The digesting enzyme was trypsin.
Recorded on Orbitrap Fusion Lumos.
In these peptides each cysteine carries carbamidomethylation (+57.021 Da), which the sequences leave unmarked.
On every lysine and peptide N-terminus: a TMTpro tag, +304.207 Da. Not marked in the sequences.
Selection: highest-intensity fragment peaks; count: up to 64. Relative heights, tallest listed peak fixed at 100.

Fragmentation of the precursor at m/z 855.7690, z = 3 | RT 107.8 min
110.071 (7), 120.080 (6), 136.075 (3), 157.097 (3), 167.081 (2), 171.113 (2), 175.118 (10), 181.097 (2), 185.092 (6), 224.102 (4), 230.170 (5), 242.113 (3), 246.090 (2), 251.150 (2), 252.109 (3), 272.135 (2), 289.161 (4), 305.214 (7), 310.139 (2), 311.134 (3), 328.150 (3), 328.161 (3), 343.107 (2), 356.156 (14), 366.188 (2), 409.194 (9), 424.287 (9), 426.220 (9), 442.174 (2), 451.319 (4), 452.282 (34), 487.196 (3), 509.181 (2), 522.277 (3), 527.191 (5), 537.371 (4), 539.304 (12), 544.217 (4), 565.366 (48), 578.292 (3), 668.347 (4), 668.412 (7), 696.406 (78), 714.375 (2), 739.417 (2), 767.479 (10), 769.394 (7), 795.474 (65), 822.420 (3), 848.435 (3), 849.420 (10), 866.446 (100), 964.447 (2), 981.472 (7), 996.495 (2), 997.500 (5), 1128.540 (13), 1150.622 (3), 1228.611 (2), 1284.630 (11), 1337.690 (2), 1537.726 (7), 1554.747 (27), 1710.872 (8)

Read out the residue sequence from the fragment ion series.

The precursor sits at m/z 855.7690 with charge 3+, so the neutral mass is 2564.285 Da.

y series read C-terminus first; origin at water plus a proton (19.018):
y1 175.118: +156.100 = R
y2 289.161: +114.043 = N
y3 426.220: +137.059 = H
y4 539.304: +113.084 = L/I
y5 668.347: +129.043 = E
y6 769.394: +101.047 = T
y7 866.446: +97.052 = P
y8 981.472: +115.026 = D
y9 1128.540: +147.068 = F
y? 1284.630: +156.090 = a mass that would fit R, or G + V
From the final y ion to the full peptide (MH+): 1280.66 = an unresolved gap

b series, reading in from the N-terminus, initial value a proton (1.007):
b1 452.282: +451.275 = F with the terminal +304.21
b2 565.366: +113.084 = L/I
b3 696.406: +131.040 = M
b4 795.474: +99.068 = V
b? 1150.622: +355.148 = an unresolved gap

Across the two ladders, b 1150.622 to the complement of y 1284.630: 131.05 = M

The steps fix FLMV{355.148}M{156.090}FDPTELHNR, where a mass stands for residues that they leave open. L stands for leucine or isoleucine, which have the same mass.

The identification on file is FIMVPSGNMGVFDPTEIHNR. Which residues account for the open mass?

The gap of 355.148 is PSGN, calculated 355.149.
The gap of 156.090 is GV, calculated 156.090.
Peptide mass: 2564.284 Da (calculated).

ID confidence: 99%
What each peak is: y1 (175.12), y2 (289.16), y3 (426.22), y4 (539.30), y5 (668.35), y6 (769.39), y7 (866.45), y8 (981.47), y9 (1128.54), y11 (1284.63), b1 (452.28), b2 (565.37), b3 (696.41), b4 (795.47), b8 (1150.62), y2-17 (272.14), y3-17 (409.19), y4-17 (522.28), y7-18 (848.44), y7-17 (849.42), y8-17 (964.45), a1 (424.29), a2 (537.37), a3 (668.41), a4 (767.48), internal GV (157.10), internal PS-18 (167.08), internal PS (185.09), internal PSG-18 (224.10), internal PSG (242.11), internal NM (246.09), internal IH (251.15), internal HN (252.11), internal PTE-18 (310.14), internal PTE (328.15), internal PSGN (356.16), internal PSGNM (487.20), internal PSGNMG (544.22), internal PTEIH (578.29), immonium H (110.07), immonium F (120.08), intact tag (305.21)